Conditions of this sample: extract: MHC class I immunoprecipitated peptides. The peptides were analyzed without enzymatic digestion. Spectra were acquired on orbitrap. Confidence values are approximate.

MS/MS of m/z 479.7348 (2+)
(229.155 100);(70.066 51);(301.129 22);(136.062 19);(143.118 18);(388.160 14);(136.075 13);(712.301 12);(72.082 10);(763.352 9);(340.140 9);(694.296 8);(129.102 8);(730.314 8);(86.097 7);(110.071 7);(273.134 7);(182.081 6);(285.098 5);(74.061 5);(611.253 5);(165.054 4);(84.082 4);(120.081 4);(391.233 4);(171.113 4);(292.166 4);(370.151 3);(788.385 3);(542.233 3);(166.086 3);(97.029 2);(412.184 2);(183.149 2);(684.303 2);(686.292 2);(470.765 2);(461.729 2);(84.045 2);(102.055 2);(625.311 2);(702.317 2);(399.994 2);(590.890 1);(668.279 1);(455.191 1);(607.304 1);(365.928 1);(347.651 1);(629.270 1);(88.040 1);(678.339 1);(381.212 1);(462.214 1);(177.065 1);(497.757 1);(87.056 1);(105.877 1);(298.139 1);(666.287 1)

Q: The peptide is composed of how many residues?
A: Number of residues: 9.

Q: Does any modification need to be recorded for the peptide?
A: No, none.

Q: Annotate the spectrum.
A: {"70.066": "P immonium", "74.061": "T immonium", "86.097": "L/I immonium", "110.071": "H immonium", "136.075": "Y immonium", "229.155": "y2", "273.134": "a2", "301.129": "b2", "370.151": "b3-H2O", "388.160": "b3", "542.233": "b5", "611.253": "b6-H2O", "629.270": "b6", "702.317": "a7", "712.301": "b7-H2O", "730.314": "b7"}

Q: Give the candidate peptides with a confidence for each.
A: HYSPGSTPL (99%)

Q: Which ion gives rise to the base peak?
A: What appears at m/z 229.155 is y2, namely the last 2 residues (PL), charge 1+.

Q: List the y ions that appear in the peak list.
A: y2.